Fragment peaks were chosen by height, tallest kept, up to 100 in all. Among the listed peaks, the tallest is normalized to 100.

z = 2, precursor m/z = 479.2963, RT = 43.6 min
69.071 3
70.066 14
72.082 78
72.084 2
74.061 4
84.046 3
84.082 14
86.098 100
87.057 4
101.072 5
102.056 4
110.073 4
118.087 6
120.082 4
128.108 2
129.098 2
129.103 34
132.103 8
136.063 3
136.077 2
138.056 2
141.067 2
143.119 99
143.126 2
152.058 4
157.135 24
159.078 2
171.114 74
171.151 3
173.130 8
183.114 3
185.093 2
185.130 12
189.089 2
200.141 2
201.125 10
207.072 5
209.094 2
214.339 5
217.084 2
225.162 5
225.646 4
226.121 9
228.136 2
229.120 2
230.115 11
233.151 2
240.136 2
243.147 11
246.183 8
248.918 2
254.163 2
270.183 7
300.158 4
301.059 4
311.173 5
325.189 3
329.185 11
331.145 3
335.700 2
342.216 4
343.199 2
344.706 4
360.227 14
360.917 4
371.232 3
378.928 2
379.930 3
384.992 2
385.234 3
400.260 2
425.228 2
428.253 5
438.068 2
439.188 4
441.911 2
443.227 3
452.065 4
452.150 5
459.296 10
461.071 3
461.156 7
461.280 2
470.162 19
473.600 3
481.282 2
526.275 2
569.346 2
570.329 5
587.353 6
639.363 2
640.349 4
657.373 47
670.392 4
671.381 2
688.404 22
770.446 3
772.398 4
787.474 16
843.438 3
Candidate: AVVTQVNKV, probability 99%
Modified residues: none; Theoretical neutral mass: 956.5655 Da; Precursor error: +13.1 ppm; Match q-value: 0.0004; From protein: DNA-directed RNA polymerase II subunit RPB7 (POLR2G, P62487); Protein positions: 87-95; Precursor neutral mass: 956.578 Da
Matched peaks: 143.119 = a2 | 72.082 = immonium V | 171.114 = b2 | 688.404 = y6 | 787.474 = y7 | 360.227 = y3 | 84.082 = immonium K-NH3 | 329.185 = int(VTQ) | 230.115 = int(TQ) | 243.147 = int(NK) | 201.125 = int(VT) | 459.296 = y4 | 246.183 = y2 | 173.130 = int(VT-CO) | 270.183 = b3 | 587.353 = y5 | 118.087 = y1 | 311.173 = int(VTQ-H2O) | 101.072 = immonium Q | 428.253 = int(VVTQ) | 570.329 = y5-NH3 | 74.061 = immonium T | 342.216 = y3-H2O | 670.392 = y6-H2O | 344.706 = y6++ | 87.057 = immonium N | 371.232 = b4 | 84.046 = immonium Q-NH3 | 770.446 = y7-NH3 | 443.227 = int(TQVN) | 183.114 = int(VT-H2O) | 385.234 = y7-H2O++ | 671.381 = y6-NH3 | 335.700 = y6-H2O++ | 200.141 = int(QV-CO) | 228.136 = int(QV) | 343.199 = y3-NH3 | 481.282 = b5-H2O

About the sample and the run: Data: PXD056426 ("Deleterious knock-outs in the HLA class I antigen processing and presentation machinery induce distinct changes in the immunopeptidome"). Biological source: Homo sapiens. The study examines how knocking out single genes of the HLA class I antigen processing and presentation machinery (B2M, TAP1, TAP2, TAPBP, IRF2, PDIA3, ERAP1, GANAB, SPPL3, CANX, CALR) in isogenic HAP1 cells changes the presented immunopeptidome compared with wild type cells. Three biological replicates per clone were immunoprecipitated for HLA-I peptides and measured by DDA and DIA, alongside shotgun proteomics. Keep in mind that nobody digested this sample with a protease before measuring it. These are HCD spectra acquired on Q Exactive HF.